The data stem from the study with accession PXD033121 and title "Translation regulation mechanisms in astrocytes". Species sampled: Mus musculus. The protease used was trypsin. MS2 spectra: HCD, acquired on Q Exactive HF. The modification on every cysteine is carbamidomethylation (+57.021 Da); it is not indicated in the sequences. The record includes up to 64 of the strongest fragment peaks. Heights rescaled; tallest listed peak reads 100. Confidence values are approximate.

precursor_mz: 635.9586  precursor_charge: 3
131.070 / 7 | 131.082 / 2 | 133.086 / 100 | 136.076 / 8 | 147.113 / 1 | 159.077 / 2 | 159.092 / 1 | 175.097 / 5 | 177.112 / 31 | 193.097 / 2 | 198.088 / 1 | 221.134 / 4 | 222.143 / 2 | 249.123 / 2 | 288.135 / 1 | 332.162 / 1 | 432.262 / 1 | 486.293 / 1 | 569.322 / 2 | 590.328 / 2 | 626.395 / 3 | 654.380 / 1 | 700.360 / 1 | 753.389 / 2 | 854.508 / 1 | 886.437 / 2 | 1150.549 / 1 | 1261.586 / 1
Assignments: 147.11 y1 +K | 432.26 y3 +WV | 569.32 y4 +H | 700.36 y5 +M | 886.44 y6 +W | 1150.55 y8 +TY | 159.08 b2 +AS | 1261.59 y9-H2O | 198.09 b3-H2O | 131.08 a2 | 136.08 imm. Y | 159.09 imm. W
Hits:
* ASGYTFT[+27.9949]TYWMHWVK 30%
* ASGYT[+27.9949]FTTYWMHWVK 5%
Precursor neutral mass: 1904.854 Da